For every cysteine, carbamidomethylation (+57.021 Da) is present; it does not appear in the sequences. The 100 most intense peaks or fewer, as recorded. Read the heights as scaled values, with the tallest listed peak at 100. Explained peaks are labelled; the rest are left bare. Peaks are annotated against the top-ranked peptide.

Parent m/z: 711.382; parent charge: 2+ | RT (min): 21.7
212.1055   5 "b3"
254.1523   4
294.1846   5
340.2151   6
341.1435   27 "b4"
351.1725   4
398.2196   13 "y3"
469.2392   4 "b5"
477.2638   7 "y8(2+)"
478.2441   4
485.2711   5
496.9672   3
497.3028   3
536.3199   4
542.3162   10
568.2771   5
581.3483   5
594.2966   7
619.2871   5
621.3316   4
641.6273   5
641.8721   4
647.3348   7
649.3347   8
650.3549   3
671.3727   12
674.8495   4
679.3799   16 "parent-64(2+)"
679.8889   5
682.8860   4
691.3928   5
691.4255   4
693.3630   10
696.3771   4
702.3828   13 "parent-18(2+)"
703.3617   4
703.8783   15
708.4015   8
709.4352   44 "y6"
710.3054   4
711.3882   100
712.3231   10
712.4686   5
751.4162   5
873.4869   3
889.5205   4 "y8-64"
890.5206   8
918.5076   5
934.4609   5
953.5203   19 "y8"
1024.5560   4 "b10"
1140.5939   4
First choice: GPGEKPM[+15.9949]IVVNHK
Confidence: 0.35
Other candidates: something unlisted 0.65

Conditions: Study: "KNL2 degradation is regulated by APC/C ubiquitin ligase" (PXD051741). organism=Arabidopsis thaliana. For digestion, trypsin was used. The instrument in this experiment was maXis.